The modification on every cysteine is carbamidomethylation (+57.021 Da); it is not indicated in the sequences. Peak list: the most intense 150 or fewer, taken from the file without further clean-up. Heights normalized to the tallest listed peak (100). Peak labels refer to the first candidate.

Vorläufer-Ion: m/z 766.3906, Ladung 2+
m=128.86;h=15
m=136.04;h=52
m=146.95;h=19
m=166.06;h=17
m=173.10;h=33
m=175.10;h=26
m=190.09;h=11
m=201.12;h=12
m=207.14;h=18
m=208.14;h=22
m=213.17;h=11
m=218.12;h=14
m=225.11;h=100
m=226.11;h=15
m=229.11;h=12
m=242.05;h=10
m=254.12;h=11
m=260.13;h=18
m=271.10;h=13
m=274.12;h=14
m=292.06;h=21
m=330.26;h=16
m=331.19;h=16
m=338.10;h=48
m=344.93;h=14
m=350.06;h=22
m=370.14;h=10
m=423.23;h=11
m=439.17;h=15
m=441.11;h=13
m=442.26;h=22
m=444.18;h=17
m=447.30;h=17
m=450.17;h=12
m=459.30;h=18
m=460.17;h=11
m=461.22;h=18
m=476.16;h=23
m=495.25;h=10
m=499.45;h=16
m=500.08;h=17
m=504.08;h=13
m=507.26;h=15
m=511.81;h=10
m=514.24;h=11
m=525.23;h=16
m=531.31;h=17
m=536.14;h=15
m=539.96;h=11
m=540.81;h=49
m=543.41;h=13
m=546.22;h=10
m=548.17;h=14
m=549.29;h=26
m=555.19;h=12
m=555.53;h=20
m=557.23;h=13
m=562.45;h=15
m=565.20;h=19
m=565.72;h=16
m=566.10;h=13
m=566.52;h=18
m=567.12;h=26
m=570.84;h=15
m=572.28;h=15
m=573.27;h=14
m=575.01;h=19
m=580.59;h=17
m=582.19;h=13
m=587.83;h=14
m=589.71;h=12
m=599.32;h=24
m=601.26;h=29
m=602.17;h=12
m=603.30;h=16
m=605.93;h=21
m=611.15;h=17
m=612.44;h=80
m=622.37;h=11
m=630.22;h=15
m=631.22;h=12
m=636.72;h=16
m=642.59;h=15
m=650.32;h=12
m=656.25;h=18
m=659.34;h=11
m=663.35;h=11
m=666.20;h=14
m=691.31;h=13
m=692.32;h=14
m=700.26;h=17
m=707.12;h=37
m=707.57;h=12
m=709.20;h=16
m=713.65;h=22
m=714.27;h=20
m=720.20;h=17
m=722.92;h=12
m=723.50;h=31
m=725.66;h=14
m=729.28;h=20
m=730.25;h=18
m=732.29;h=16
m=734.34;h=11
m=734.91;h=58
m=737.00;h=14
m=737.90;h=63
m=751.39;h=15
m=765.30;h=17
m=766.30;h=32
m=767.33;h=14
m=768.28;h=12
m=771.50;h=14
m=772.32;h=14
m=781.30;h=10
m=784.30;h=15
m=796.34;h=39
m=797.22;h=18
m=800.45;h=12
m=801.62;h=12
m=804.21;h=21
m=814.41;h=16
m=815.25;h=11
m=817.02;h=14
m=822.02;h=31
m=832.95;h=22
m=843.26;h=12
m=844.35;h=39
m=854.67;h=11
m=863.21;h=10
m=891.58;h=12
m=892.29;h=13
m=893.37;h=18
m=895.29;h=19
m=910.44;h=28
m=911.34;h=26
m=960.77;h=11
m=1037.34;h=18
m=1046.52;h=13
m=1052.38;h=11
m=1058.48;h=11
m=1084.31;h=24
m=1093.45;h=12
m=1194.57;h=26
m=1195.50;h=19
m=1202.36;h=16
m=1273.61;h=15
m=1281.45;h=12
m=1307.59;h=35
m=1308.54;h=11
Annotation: y2 +IK 260.13, y3 +A 331.19, y4 +Q 459.30, y5 +Y 622.37, y9 1093.45, y10 +T 1194.57, y11 +L 1307.59, b2 +SH 225.11, b3 +L 338.10, b4 +T 439.17, b8 910.44, y4-NH3 442.26, b2-H2O 207.14, b5-NH3 536.14, b8-NH3 893.37, a5 525.23, immonium Y 136.04, y10 M+1 1195.50, y11 M+1 1308.54
Assignment: SHLTNDELYQAIK
P(correct): 99%
PTMs: none
Chemical formula: C67H106N18O23
Backbone bonds with an ion: 7 of 12
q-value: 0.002

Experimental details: The sample comes from Trichodesmium erythraeum IMS101. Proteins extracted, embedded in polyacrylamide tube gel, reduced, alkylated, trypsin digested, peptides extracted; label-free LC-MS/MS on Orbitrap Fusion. Experimental condition: strain: IMS101. Cleaved with trypsin. Instrument for these spectra: Orbitrap Fusion. Fragment tolerance: 0.5 m/z.